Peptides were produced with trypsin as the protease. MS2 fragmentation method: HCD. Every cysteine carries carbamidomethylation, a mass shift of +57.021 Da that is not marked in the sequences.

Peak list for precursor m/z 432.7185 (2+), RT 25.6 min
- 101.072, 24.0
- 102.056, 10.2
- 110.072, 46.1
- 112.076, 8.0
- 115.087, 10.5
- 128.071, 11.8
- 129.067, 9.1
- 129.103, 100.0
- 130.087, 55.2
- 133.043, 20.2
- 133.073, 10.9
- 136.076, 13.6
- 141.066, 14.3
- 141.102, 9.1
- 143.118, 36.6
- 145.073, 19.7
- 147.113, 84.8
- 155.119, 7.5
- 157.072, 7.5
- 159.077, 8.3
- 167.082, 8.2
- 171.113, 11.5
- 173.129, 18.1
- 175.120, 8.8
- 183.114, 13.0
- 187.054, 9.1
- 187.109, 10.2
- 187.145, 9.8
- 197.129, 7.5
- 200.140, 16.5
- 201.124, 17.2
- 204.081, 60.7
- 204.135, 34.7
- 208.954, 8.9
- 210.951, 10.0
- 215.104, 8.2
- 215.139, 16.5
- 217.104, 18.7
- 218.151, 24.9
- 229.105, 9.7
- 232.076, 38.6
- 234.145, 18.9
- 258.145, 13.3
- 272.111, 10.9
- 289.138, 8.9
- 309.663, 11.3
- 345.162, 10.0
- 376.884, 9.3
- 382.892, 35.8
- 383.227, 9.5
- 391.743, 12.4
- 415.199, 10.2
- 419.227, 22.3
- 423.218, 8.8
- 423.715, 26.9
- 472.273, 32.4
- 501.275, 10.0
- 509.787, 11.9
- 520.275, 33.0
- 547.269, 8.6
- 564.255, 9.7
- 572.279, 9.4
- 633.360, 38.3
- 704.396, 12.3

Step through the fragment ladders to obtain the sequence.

For the precursor at m/z 432.7185 in charge state 2+, the neutral mass is 863.422 Da.

y series, C-terminal end first, starting from the mass of water plus a proton (19.018):
y1 147.113: +128.095 = K
y2 234.145: +87.032 = S
y4 419.227: +185.082 = a mass that would fit A + N, or G + Q
y5 520.275: +101.048 = T
y6 633.360: +113.085 = L/I
y7 704.396: +71.036 = A
From the final y ion to the whole peptide (MH+): 160.03 = C(+57.02)

b series read N-terminus first; origin at a proton (1.007):
b2 232.076: +231.069 = a mass that would fit A + C(+57.02)
b3 345.162: +113.086 = L/I

So far the sequence reads CALT[185.082]SK, with masses in place of the unread parts. Mass does not tell L from I, so L stands for either.

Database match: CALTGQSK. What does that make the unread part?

185.082 Da is GQ, whose residues add up to 185.080.
The whole peptide comes to 863.417 Da, against 863.422 measured.

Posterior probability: 99%
Peak identities: 101.072: imm. Q | 129.103: y1-H2O | 130.087: y1-NH3 | 133.043: a1 | 147.113: y1 | 204.081: a2 | 232.076: b2 | 234.145: y2 | 345.162: b3 | 419.227: y4 | 423.715: precursor-H2O++ | 520.275: y5 | 633.360: y6 | 704.396: y7